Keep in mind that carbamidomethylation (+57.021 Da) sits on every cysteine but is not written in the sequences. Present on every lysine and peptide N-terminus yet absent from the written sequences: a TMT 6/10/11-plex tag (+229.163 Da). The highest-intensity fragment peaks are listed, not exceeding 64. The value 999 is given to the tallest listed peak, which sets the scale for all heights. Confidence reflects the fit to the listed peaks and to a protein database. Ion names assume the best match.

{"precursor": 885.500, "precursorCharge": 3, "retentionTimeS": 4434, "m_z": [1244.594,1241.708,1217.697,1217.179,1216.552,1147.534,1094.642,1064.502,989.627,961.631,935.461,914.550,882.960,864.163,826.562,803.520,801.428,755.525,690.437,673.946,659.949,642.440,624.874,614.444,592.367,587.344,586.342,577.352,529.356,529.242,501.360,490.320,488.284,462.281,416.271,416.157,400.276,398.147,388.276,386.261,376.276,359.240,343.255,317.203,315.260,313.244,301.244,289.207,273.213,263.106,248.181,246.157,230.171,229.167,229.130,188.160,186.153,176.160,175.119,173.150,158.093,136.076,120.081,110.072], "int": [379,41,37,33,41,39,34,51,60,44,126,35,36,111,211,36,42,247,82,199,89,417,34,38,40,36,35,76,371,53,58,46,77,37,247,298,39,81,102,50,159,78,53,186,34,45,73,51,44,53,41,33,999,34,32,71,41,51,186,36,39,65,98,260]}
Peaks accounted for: 175.12 [y1 +R]; 246.16 [y2 +A]; 359.24 [y3 +I]; 488.28 [y4 +E]; 935.46 [y8]; 1064.50 [y9 +E]; 317.20 [b1 +S]; 416.27 [b2 +V]; 529.36 [b3 +L]; 642.44 [b4 +L]; 755.53 [b5 +L]; 826.56 [b6 +A]; 989.63 [b7 +Y]; 673.95 [b8²⁺ +K]; 158.09 [y1-NH3]; 229.13 [y2-NH3]; 1147.53 [y10-CH4SO]; 1244.59 [y11-CH4SO]; 289.21 [a1]; 388.28 [a2]; 501.36 [a3]; 614.44 [a4]; 961.63 [a7]; 864.16 [precursor-CH4SO³⁺]; 592.37 [int(AYK)]; 120.08 [imm F]; 136.08 [imm Y]; 230.17 [whole tag]
Matches:
  SVLLLAYKPM(ox)EGNFEEIAR (99%)
PTMs: oxidation on M10; Monoisotopic mass: 2653.4555 Da; Explained intensity: 67%; Bond coverage: 14 of 18; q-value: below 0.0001

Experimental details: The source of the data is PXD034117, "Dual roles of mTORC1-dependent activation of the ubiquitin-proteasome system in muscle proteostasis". The analysed material came from Mus musculus. Conditions of this sample: material: skeletal muscle. Protease for the digest: trypsin. The measurements were made on Q Exactive HF.